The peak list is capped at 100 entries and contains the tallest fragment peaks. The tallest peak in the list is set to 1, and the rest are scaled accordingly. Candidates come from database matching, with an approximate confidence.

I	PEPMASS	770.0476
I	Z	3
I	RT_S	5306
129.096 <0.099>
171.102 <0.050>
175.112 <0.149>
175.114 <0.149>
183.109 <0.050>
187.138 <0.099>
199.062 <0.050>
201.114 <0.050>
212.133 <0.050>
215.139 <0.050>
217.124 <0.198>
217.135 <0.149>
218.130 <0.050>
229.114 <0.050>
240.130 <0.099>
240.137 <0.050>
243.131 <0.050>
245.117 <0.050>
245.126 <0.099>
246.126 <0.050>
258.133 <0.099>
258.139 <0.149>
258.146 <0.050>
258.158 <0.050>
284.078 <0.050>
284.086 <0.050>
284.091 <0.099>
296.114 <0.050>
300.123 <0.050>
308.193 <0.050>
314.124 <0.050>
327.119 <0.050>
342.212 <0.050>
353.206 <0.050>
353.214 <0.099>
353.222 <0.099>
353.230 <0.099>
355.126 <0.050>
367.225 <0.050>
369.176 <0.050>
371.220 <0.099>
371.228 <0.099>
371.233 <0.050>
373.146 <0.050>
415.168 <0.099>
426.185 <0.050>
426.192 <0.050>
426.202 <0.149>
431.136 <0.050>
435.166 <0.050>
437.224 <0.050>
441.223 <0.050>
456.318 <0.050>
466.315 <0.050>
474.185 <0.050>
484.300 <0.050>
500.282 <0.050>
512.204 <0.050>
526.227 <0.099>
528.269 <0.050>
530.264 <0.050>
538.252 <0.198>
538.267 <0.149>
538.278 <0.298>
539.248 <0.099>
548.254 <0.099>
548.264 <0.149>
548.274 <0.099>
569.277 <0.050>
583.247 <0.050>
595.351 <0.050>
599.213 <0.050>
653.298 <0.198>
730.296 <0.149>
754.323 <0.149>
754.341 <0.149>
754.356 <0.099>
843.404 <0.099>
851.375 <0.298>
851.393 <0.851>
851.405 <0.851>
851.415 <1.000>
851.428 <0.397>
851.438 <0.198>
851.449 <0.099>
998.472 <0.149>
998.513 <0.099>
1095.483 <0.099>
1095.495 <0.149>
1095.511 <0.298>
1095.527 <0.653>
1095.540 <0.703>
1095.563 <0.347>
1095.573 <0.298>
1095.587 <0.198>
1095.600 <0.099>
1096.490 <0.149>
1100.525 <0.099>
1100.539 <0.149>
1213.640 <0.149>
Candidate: GVTILEGDAEDLPFPTDTFDR (highly likely, 90%)
Modifications: none
Bond coverage: 10 of 20
Measured neutral mass: 2307.121 Da
Marked peaks:
ion	m/z
b3-H2O	240.14
b3	258.15
b4-H2O	353.22
b4	371.23
y7++	426.20
y3	437.22
b5-H2O	466.32
y4	538.27
y9-H2O++	539.25
y9++	548.26
b6-H2O	595.35
y5	653.30
y6	754.34
y7	851.39
y8	998.47
y9	1095.51
b11	1100.53

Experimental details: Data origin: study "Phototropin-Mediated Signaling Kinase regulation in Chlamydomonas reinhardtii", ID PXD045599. Sample species: Chlamydomonas reinhardtii. Digested with trypsin. Run on TripleTOF 5600.